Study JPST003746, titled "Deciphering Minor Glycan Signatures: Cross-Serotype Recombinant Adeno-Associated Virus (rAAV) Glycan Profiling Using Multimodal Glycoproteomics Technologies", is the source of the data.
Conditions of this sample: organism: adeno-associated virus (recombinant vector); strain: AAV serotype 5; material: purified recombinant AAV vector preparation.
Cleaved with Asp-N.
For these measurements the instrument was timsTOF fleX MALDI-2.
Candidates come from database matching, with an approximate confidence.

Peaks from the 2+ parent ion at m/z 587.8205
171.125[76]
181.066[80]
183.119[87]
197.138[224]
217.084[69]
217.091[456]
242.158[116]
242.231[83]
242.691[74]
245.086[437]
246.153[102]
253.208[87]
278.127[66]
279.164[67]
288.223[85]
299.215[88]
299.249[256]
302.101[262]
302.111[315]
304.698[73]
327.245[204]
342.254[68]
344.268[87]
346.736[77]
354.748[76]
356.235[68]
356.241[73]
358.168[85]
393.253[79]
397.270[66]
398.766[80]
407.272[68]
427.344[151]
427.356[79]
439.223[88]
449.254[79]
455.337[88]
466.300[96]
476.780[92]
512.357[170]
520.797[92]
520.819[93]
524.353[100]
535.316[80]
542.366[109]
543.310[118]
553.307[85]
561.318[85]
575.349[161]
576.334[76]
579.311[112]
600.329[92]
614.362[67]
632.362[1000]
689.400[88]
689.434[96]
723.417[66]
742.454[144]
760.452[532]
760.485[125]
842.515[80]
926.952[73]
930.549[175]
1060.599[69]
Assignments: 575.35 is y5 | 632.36 is y6 | 760.45 is y7 | 930.55 is y9 | 302.10 is b3 | 279.16 is y5-H2O++ | 614.36 is y6-H2O | 742.45 is y7-H2O | 217.08 is a2 | 579.31 is prec-NH3++ | 455.34 is internal LKGK(me2)
Best hit: DEGLKGK(me2)ISEA
Confidence: tentative, 40%
Other possibilities: DEGLKGK(me2)LSEA [tentative, 40%]
Mass alone cannot separate the I and L versions.